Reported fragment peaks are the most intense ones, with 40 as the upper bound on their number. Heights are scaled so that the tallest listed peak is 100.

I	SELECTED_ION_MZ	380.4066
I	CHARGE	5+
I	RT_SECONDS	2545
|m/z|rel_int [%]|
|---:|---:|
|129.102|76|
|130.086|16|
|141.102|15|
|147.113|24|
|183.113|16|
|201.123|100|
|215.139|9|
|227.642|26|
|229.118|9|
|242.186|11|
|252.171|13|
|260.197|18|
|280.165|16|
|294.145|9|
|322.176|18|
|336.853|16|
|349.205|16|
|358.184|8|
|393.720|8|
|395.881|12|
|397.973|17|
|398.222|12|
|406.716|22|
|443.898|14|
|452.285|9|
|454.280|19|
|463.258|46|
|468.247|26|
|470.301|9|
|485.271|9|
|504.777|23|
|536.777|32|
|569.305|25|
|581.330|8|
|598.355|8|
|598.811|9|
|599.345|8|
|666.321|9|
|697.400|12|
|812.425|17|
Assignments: 147.113: y1 +K | 260.197: y2 +I | 454.280: y4 +GH | 227.642: y4++ | 569.305: y5 +D | 697.400: y6 +K | 349.205: y6++ | 812.425: y7 +D | 406.716: y7++ | 463.258: y8++ +L | 536.777: y9++ +M[Oxidation] | 358.184: y9+++ | 395.881: y10+++ +L | 229.118: b2 +DL | 470.301: b4 +KL | 599.345: b5 +E | 129.102: y1-H2O | 130.086: y1-NH3 | 242.186: y2-H2O | 504.777: y9-CH4SO++ | 452.285: b4-H2O | 581.330: b5-H2O | 201.123: a2 | 485.271: KLEN internal
Rank 1: DLKLENLM[Oxidation]LDKDGHIK
Probability correct: 50%
Other possibilities: DIKLENLM[Oxidation]LDKDGHIK (50%)
Measured neutral mass: 1896.997 Da

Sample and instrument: The sample was sourced from Homo sapiens. enzyme=trypsin. Spectra were acquired by HCD fragmentation.